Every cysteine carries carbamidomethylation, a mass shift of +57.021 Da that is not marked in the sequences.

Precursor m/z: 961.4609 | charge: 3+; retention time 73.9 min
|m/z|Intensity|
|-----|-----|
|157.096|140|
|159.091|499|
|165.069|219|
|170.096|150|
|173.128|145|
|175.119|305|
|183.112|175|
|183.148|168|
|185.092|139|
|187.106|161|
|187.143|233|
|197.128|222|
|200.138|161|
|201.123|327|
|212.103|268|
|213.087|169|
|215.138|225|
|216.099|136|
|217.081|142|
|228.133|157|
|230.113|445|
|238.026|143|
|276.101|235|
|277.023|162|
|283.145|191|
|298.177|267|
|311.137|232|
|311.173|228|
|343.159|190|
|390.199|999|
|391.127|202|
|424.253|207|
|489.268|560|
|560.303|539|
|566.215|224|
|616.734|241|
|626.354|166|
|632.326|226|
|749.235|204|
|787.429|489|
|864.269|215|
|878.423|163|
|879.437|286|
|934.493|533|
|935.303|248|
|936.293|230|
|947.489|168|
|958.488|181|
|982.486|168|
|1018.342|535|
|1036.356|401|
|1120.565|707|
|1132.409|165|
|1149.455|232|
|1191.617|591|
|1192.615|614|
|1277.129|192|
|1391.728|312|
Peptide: M[Oxidation]QDQDDDATLTQLSLAWFNLAVGGEK
Confidence: 99%
Modifications: oxidation on M1 | Monoisotopic mass: 2881.3440 Da | Matched intensity: 68% | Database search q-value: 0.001 | Stretches of unproven order: M1-Q2, Q4-D6, T11-L13, S14-L15, N19-L20, G23-K26
Assignments: [(157.096, "internal VG"), (159.091, "W immonium"), (173.128, "internal LS-CO"), (183.112, "internal LS-H2O"), (187.143, "internal TL-CO"), (197.128, "internal TL-H2O"), (200.138, "internal NL-CO"), (201.123, "internal LS"), (212.103, "b2-CH4SO"), (215.138, "internal TL"), (228.133, "internal NL"), (230.113, "internal TQ"), (276.101, "b2"), (343.159, "internal VGGE"), (390.199, "y4"), (391.127, "b3"), (489.268, "y5"), (560.303, "y6"), (749.235, "b6"), (787.429, "y8"), (864.269, "b7"), (934.493, "y9"), (935.303, "b8"), (1018.342, "b9-H2O"), (1036.356, "b9"), (1120.565, "y10"), (1132.409, "b10-NH3"), (1149.455, "b10"), (1191.617, "y11"), (1192.615, "y11 iso1"), (1391.728, "y13")]

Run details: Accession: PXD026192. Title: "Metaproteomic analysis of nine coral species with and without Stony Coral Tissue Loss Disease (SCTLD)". Coral skeleton with tissue was lysed in 5% SDS by brushing and tip sonication, then reduced (DTT), alkylated (CAA) and trypsin-digested on micro S-traps; label-free bottom-up LC-MS/MS on an Orbitrap Fusion Lumos. Recorded for this sample: organism: Meandrina meandrites; material: coral nubbin (tissue with skeleton). The peptides come from proteins digested with trypsin. The spectra were recorded on Orbitrap Fusion Lumos.